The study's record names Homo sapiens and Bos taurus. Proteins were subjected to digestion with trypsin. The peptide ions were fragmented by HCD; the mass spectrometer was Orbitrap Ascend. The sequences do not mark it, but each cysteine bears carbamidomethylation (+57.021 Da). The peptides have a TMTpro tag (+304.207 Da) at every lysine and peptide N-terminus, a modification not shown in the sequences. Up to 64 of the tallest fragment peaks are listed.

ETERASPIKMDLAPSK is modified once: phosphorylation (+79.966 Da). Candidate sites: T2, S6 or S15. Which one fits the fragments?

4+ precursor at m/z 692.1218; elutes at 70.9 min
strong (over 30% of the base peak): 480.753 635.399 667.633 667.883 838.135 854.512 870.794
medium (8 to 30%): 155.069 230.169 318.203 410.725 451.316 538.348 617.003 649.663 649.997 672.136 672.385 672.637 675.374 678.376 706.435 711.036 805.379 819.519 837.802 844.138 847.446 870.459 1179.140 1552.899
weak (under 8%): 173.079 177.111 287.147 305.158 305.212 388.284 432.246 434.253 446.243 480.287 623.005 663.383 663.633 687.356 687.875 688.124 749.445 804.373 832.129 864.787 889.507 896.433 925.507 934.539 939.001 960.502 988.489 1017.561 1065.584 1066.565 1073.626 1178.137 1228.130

S6 bears the modification, and the peptide is ETERAS[+79.9663]PIKMDLAPSK. Ion evidence (b4 2+ at 410.725 and b5 2+ at 446.243) fits S6, not T2. The signal assigned to y3 at 635.399, b13 3+ at 711.036 and y10 2+ at 854.512 is compatible with S6 and not with S15.

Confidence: 99%
Peak assignments: 451.316: y1 | 538.348: y2 | 635.399: y3 | 318.203: y3 2+ | 706.435: y4 | 819.519: y5 | 934.539: y6 | 1065.584: y7 | 749.445: y8 2+ | 854.512: y10 2+ | 434.253: b1 | 410.725: b4 2+ | 446.243: b5 2+ | 649.663: b11 3+ | 687.356: b12 3+ | 711.036: b13 3+ | 960.502: b6-H3PO4 | 480.753: b6-H3PO4 2+ | 667.633: precursor-H3PO4 4+ | 687.875: precursor-NH3 4+ | 889.507: internal PIKMD | 305.212: tag ion | 649.997: b11 3+ M+1 | 667.883: precursor-H3PO4 4+ M+1 | 688.124: precursor-NH3 4+ M+1